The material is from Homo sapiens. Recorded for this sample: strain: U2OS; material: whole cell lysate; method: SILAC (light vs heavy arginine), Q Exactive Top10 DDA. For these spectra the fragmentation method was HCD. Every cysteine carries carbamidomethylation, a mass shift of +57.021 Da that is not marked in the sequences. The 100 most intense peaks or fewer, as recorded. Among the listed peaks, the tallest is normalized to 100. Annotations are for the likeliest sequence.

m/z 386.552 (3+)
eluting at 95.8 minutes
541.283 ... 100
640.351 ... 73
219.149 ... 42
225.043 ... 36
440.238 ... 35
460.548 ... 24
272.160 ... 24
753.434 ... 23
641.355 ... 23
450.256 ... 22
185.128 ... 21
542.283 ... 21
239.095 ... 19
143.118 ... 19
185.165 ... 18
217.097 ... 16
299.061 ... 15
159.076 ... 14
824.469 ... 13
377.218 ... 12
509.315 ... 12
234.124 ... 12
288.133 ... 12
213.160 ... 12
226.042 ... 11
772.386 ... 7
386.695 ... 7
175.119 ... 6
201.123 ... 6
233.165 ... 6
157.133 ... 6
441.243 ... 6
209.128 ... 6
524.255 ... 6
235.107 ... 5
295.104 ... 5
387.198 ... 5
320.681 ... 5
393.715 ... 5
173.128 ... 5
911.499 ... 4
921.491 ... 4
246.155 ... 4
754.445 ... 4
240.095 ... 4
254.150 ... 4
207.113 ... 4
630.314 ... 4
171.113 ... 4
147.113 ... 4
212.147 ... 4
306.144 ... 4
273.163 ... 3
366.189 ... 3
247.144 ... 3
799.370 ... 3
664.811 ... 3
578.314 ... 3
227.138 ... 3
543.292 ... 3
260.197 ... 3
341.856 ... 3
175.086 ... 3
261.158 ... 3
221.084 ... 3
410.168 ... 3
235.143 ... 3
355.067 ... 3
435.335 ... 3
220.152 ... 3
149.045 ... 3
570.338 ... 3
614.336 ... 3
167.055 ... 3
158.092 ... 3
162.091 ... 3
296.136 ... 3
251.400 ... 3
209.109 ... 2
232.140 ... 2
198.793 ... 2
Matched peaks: y1 +R at 175.119; y2 +A at 246.155; y4 +GH at 440.238; y5 +T at 541.283; y6 +V at 640.351; y6(2+) at 320.681; y7 +L at 753.434; y7(2+) at 377.218; y8 +A at 824.469; y9 +S at 911.499; b2 +VF at 247.144; y1-NH3 at 158.092; y3-NH3 at 366.189; y5-NH3 at 524.255; a2 at 219.149; AL-CO internal at 157.133; SA internal at 159.076; VT-CO internal at 173.128; AL internal at 185.128; LV-CO internal at 185.165; VT internal at 201.123; FS-CO internal at 207.113; LV internal at 213.160; FS-H2O internal at 217.097; FS internal at 235.107; SAL-H2O internal at 254.150; SAL internal at 272.160; FSA-H2O internal at 288.133; TGH internal at 296.136; FSA internal at 306.144; a2 13C at 220.152; SAL internal 13C at 273.163; y4 13C at 441.243; y5 13C at 542.283; y6 13C at 641.355
Candidates:
1. VFSALVTGHAR (99%)
Modifications: none; Intensity explained: 64%; Measured neutral mass: 1156.634 Da; Residues the ladder does not order: V1-F2, G8-H9